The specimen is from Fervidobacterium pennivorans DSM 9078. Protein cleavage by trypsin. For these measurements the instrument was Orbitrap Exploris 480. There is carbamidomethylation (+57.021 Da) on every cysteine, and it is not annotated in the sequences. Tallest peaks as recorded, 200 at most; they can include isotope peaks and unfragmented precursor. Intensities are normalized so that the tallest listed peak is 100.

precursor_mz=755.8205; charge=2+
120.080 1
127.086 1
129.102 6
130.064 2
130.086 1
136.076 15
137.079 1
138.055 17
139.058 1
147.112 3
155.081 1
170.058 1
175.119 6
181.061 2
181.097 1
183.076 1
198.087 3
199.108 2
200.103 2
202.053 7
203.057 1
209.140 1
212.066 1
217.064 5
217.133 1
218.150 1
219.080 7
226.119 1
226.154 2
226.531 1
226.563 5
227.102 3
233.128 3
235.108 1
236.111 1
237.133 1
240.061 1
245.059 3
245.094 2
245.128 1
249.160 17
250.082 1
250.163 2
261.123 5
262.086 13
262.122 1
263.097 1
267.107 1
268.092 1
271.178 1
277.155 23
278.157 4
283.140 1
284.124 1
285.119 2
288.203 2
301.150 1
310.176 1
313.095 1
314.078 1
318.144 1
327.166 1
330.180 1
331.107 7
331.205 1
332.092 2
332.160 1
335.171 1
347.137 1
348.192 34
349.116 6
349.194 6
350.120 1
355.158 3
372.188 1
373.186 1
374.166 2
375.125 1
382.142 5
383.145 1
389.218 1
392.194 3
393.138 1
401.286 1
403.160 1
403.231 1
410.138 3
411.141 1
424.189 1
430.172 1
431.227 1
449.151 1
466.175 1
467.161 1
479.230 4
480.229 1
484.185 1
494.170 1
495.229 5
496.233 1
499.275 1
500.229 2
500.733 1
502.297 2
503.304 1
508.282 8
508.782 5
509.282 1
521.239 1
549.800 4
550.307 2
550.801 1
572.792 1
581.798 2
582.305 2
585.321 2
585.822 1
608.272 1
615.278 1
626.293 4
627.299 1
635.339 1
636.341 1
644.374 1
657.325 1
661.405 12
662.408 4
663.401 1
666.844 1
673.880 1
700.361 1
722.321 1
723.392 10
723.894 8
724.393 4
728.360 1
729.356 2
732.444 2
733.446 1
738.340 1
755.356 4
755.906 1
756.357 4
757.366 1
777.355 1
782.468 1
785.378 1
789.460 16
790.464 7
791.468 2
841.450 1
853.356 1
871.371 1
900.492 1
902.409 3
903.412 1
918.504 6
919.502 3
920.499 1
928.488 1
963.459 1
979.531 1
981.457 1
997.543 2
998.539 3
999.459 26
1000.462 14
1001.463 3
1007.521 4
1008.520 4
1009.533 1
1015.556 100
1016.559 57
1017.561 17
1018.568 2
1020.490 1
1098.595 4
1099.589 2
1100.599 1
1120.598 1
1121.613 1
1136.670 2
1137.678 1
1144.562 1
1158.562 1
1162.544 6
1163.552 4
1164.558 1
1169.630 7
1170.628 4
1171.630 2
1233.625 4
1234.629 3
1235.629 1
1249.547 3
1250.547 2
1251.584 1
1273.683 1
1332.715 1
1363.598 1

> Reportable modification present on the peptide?
Yes, oxidation on M1.

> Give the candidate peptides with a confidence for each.
M(+15.99)NSYPFEFSGGMK, confident

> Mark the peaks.
120.080	immonium F
129.102	y1-H2O
130.086	y1-NH3
136.076	immonium Y
137.079	immonium Y isotope
147.112	y1
198.087	b2-CH4SO
245.059	b2-NH3
261.123	y2-NH3
262.086	b2
285.119	b3-CH4SO
318.144	y3-NH3
331.107	b3-H2O
332.092	b3-NH3
335.171	y3
349.116	b3
350.120	b3 isotope
392.194	y4
479.230	y5
480.229	y5 isotope
494.170	b4-H2O
500.229	y9++
500.733	y9++ isotope
521.239	internal PFEF
608.272	y6-H2O
626.293	y6
627.299	y6 isotope
902.409	y8
903.412	y8 isotope
981.457	y9-H2O
999.459	y9
1000.462	y9 isotope
1001.463	y9 2nd isotope
1162.544	y10
1163.552	y10 isotope
1164.558	y10 2nd isotope
1249.547	y11
1250.547	y11 isotope
1363.598	y12

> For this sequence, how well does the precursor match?
With a calculated m/z of 755.8207, the error comes to -0.3 ppm.

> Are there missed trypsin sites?
It has none.

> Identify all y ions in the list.
y1, y3, y4, y5, y6, y8, y9, y10, y11 and y12.

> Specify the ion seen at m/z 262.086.
Assignment for m/z 262.086: b2, i.e. the first 2 residues (MN), charge 1+.